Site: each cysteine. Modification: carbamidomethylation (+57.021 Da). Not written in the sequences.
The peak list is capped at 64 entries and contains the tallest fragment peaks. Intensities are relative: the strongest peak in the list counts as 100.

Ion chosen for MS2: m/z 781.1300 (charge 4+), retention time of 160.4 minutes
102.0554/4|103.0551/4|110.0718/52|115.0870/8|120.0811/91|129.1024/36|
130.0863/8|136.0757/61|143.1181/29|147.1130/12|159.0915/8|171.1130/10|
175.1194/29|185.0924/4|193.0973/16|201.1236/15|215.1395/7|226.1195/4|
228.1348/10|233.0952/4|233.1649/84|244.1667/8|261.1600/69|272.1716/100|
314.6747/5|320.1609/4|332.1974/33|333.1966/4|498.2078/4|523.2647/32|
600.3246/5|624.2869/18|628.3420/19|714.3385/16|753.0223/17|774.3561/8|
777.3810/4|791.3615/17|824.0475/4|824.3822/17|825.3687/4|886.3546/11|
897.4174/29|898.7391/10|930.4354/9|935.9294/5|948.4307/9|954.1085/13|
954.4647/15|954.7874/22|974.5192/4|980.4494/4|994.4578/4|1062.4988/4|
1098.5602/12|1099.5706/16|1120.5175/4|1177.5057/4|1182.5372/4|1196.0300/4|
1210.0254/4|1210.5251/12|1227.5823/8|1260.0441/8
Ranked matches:
1. FIAVGYVDDTQFVRFDSDAASQRMEPR via the M+1 peak - probable, 90%
PTMs: none; Theoretical neutral mass: 3119.4771 Da; Explained intensity: 61%; Taxon: Homo sapiens; Observed mass: 3120.491 Da (M+1 peak)
Labelled peaks: imm E at 102.0554 | imm F at 120.0811 | imm Y at 136.0757 | int. AV-CO at 143.1181 | int. AV at 171.1130 | y1 at 175.1194 | int. AVG at 228.1348 | a2 at 233.1649 | b2 at 261.1600 | y2 at 272.1716 | int. VGY at 320.1609 | b3 at 332.1974 | y9(2+) at 523.2647 | y11(2+) at 624.2869 | y18(3+) at 714.3385 | y21(3+) at 824.0475 | y14-H2O(2+) at 824.3822 | y23(3+) at 897.4174 | y24(3+) at 930.4354 | y25(3+) at 954.1085 | y18-NH3(2+) at 1062.4988 | y20-NH3(2+) at 1177.5057

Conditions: The sample analysed here came from Homo sapiens. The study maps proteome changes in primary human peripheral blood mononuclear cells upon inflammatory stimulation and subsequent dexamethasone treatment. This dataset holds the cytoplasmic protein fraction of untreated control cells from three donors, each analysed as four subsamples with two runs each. Recorded for this sample: material: peripheral blood mononuclear cells; treatment: untreated control; extract: cytoplasmic proteins; method: LC-MS/MS, Q Exactive. Enzyme: trypsin. Fragmented using HCD.